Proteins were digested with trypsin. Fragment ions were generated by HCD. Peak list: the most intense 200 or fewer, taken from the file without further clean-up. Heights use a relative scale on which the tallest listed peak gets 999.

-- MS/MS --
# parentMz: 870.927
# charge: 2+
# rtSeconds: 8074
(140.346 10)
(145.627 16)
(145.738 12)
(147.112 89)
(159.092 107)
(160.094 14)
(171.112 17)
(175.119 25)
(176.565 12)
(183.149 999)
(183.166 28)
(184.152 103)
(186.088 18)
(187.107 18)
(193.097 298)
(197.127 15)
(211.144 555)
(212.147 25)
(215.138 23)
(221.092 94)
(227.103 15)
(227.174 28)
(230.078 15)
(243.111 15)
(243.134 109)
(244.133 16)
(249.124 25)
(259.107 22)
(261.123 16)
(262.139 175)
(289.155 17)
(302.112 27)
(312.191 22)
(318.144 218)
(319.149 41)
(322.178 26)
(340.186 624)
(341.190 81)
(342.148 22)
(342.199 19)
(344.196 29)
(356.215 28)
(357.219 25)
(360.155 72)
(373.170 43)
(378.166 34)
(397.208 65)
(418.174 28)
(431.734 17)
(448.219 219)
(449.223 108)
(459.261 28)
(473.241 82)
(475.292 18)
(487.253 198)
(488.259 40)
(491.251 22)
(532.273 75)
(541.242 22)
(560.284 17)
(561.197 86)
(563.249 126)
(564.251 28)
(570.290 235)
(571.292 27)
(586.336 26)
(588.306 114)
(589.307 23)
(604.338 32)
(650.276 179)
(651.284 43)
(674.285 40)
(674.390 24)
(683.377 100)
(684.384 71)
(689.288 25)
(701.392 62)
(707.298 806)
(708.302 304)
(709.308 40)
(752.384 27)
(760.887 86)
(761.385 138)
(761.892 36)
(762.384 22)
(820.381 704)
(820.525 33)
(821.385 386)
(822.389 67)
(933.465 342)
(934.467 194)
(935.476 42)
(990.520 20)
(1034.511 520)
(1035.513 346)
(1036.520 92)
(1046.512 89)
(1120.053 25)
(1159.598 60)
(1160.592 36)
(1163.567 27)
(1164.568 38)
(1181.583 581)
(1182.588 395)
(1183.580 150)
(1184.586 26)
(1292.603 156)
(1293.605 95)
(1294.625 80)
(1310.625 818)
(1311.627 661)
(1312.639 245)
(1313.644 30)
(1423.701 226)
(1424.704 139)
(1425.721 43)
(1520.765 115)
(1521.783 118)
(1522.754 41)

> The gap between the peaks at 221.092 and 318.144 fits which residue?
The interval measures 97.052 and matches proline (P), residue mass 97.053.

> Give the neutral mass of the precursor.
Multiplying (m/z − 1.00728) by 2 gives a neutral mass of 1739.839 Da.

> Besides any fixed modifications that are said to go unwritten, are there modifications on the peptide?
No modification to report.

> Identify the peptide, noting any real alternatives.
GYPIEFTILGSDWDK
Posterior probability: 95%
Alternatives: none found

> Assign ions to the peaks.
147.112: y1, 159.092: W immonium, 160.094: W immonium iso1, 171.112: internal LG, 183.149: internal PI-CO, 184.152: internal PI-CO iso1, 193.097: a2, 197.127: internal TI-H2O, 211.144: internal PI, 212.147: internal PI iso1, 215.138: internal TI, 221.092: b2, 227.174: internal IL, 243.134: internal IE, 249.124: internal FT, 261.123: internal YP, 262.139: y2, 302.112: internal DW, 318.144: b3, 319.149: b3 iso1, 322.178: internal PIE-H2O, 340.186: internal PIE, 341.190: internal PIE iso1, 360.155: internal EFT-H2O, 373.170: internal LGSD, 378.166: internal EFT, 448.219: y3, 449.223: y3 iso1, 475.292: internal FTIL, 487.253: internal PIEF, 488.259: internal PIEF iso1, 491.251: internal IEFT, 563.249: y4, 564.251: y4 iso1, 588.306: internal PIEFT, 589.307: internal PIEFT iso1, 650.276: y5, 651.284: y5 iso1, 689.288: y6-H2O, 707.298: y6, 708.302: y6 iso1, 709.308: y6 iso2, 760.887: y13 2+, 761.385: y13 2+ iso1, 761.892: y13 2+ iso2, 820.381: y7, 821.385: y7 iso1, 822.389: y7 iso2, 933.465: y8, 934.467: y8 iso1, 935.476: y8 iso2, 1034.511: y9, 1035.513: y9 iso1, 1036.520: y9 iso2, 1163.567: y10-H2O, 1164.568: y10-H2O iso1, 1181.583: y10, 1182.588: y10 iso1, 1292.603: y11-H2O, 1293.605: y11-H2O iso1, 1310.625: y11, 1311.627: y11 iso1, 1312.639: y11 iso2, 1313.644: y11 iso3, 1423.701: y12, 1424.704: y12 iso1, 1520.765: y13

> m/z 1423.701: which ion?
The peak at m/z 1423.701 is y12: the last 12 residues (IEFTILGSDWDK), charge 1+.